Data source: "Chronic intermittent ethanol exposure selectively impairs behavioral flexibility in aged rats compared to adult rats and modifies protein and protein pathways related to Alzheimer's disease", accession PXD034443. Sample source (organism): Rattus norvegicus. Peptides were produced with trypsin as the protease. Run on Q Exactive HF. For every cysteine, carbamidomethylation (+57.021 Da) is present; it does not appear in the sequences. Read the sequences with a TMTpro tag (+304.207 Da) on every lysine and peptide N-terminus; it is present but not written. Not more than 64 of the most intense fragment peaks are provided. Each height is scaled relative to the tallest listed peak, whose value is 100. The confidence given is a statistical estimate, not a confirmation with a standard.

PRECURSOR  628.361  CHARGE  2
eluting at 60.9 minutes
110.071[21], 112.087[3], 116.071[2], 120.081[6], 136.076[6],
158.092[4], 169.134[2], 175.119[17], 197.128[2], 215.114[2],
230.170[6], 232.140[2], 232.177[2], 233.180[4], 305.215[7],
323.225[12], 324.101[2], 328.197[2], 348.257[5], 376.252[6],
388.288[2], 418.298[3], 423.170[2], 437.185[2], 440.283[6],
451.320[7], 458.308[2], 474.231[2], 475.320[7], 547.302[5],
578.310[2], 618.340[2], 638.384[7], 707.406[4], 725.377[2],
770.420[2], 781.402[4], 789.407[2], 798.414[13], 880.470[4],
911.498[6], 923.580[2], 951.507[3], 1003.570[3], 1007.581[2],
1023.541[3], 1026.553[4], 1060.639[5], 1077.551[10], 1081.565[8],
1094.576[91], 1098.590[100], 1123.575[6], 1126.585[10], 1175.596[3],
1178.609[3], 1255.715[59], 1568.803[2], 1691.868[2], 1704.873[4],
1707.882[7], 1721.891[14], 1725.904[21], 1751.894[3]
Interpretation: AVYCIIGR
ID confidence: high
Not ruled out: none in contention
Modifications: only the fixed ones | Calculated monoisotopic mass: 1254.7079 Da | Bond coverage: 7 of 7 | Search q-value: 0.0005 | Species: Rattus norvegicus
Assigned peaks: 175.119 -> y1 | 232.140 -> y2 | 458.308 -> y4 | 618.340 -> y5 | 781.402 -> y6 | 880.470 -> y7 | 376.252 -> b1 | 475.320 -> b2 | 638.384 -> b3 | 798.414 -> b4 | 911.498 -> b5 | 158.092 -> y1-NH3 | 215.114 -> y2-NH3 | 328.197 -> y3-NH3 | 348.257 -> a1 | 770.420 -> a4 | 1255.715 -> prec | 112.087 -> Imm-R-NH3 | 136.076 -> Imm-Y | 305.215 -> whole tag